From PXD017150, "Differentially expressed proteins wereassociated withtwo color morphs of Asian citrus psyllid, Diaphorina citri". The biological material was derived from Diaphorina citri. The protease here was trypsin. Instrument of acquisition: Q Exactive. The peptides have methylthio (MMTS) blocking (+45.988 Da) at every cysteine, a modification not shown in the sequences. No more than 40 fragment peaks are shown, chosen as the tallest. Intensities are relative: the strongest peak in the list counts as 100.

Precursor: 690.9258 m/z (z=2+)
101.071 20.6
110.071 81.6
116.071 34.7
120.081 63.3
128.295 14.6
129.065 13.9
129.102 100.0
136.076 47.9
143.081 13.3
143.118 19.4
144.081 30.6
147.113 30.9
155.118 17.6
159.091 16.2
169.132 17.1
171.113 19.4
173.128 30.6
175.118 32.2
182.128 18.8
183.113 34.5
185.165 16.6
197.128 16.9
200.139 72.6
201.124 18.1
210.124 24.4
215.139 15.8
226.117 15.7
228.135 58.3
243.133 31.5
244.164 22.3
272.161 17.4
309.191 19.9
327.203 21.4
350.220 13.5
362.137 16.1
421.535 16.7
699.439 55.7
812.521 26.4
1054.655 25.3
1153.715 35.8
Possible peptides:
1) QVVLELPTGALLK | 0.90
Modified residues: none
Molecular formula: C64H113N15O18
Monoisotopic mass: 1379.8388 Da
Mass error: -1.3 ppm
Bond coverage: 5 of 12
Protein match: La protein homolog isoform X1 (LOC103511897, A0A1S3D726)
Order taken from the database: Q1-V2, L4-E5, P7-L12
Fragment matches:
101.071 20.6 a1
110.071 81.6 ?
116.071 34.7 ?
120.081 63.3 ?
128.295 14.6 ?
129.065 13.9 ?
129.102 100.0 y1-H2O
136.076 47.9 ?
143.081 13.3 ?
143.118 19.4 ?
144.081 30.6 ?
147.113 30.9 y1
155.118 17.6 ?
159.091 16.2 ?
169.132 17.1 ?
171.113 19.4 ?
173.128 30.6 ?
175.118 32.2 ?
182.128 18.8 ?
183.113 34.5 ?
185.165 16.6 ?
197.128 16.9 ?
200.139 72.6 a2
201.124 18.1 ?
210.124 24.4 b2-H2O
215.139 15.8 ?
226.117 15.7 ?
228.135 58.3 b2
243.133 31.5 ?
244.164 22.3 ?
272.161 17.4 ?
309.191 19.9 b3-H2O
327.203 21.4 b3
350.220 13.5 y7^2+
362.137 16.1 ?
421.535 16.7 ?
699.439 55.7 y7
812.521 26.4 y8
1054.655 25.3 y10
1153.715 35.8 y11